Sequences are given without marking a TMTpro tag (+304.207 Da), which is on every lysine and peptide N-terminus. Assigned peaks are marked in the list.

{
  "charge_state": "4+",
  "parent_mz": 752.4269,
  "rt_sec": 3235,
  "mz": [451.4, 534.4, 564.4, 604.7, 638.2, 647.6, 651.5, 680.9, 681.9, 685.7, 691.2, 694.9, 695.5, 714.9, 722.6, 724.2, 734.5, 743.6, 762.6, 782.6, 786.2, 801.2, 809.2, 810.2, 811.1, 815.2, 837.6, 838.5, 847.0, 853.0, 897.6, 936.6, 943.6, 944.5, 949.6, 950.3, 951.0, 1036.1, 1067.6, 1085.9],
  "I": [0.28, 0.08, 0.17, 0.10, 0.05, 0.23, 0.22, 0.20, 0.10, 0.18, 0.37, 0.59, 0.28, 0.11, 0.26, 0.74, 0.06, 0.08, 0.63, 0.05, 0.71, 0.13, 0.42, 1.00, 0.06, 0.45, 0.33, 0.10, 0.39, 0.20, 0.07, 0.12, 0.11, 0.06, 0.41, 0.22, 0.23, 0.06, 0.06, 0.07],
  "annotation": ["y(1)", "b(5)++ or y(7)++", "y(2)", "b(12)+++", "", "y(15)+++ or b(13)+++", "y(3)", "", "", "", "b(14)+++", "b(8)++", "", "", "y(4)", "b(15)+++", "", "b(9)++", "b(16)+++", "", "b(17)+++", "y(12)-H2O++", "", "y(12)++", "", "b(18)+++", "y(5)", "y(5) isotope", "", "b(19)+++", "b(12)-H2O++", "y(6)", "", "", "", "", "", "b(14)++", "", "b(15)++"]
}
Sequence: KASATPSHPPTQQMVDASIK
ID confidence: 0.99
Elemental formula: C113[13C]21H223N29[15N]6O39S
Calculated monoisotopic mass: 3005.6790 Da
Precursor error: -0.2 ppm
Matched intensity: 70%
Backbone bonds with an ion: 9 of 19
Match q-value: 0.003
Measured neutral mass: 3005.678 Da

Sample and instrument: Species of origin: Drosophila melanogaster. Sample details: material: larval brain; extract: streptavidin pull-down of biotinylated proteins. Peptides were generated by digestion with trypsin. Acquired on Orbitrap Fusion Lumos with CID. Fragment masses are of low resolution, good to about 0.5 m/z.